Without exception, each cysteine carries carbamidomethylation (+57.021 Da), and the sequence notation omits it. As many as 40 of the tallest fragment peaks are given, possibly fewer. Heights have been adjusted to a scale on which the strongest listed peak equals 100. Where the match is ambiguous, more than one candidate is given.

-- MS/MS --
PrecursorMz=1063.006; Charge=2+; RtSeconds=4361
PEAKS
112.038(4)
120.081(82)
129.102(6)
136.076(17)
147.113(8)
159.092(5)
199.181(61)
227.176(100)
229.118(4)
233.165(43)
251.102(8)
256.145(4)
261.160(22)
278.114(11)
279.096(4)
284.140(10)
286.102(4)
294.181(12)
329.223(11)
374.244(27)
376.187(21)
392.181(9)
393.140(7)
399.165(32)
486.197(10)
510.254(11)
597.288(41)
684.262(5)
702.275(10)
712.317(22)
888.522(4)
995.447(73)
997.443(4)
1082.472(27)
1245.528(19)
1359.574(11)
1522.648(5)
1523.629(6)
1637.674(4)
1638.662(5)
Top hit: LLFIDYNYSPWDSSEFK at M+1
How sure: fairly confident
Modifications: none
Molecular formula: C102H138N20O30
Monoisotopic mass: 2122.9888 Da
Intensity explained: 92%
Neutral mass: 2123.997 Da (M+1 peak)
Order not fixed by the main ion series: N7-Y8, P10-W11, S14-E15
Peak identities:
| m/z | ion |
|---|---|
| 147.113 | y1+ |
| 294.181 | y2+ |
| 510.254 | y4+ |
| 597.288 | y5+ |
| 712.317 | y6+ |
| 995.447 | y8+ |
| 1082.472 | y9+ |
| 1359.574 | y11+ |
| 1522.648 | y12+ |
| 1637.674 | y13+ |
| 227.176 | b2+ |
| 374.244 | b3+ |
| 129.102 | y1-H2O+ |
| 997.443 | y16-NH3++ |
| 199.181 | a2+ |
| 229.118 | int(ID) |
| 233.165 | int(LF-CO) |
| 251.102 | int(YS) |
| 256.145 | int(PW-CO) |
| 261.160 | int(LF) |
| 278.114 | int(YN) |
| 279.096 | int(DY) |
| 284.140 | int(PW) |
| 376.187 | int(FID) |
| 392.181 | int(IDY) |
| 393.140 | int(DYN) |
| 399.165 | int(PWD) |
| 486.197 | int(SPWD) |
| 702.275 | int(PWDSSE) |
| 120.081 | imm F |
| 136.076 | imm Y |
| 159.092 | imm W |

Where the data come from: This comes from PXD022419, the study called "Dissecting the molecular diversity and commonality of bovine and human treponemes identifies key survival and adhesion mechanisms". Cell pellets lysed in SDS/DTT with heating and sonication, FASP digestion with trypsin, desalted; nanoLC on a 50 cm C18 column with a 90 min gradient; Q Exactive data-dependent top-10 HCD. Sample conditions: organism: Treponema pedis; material: cell pellet. Protease: trypsin. Recorded on Q Exactive.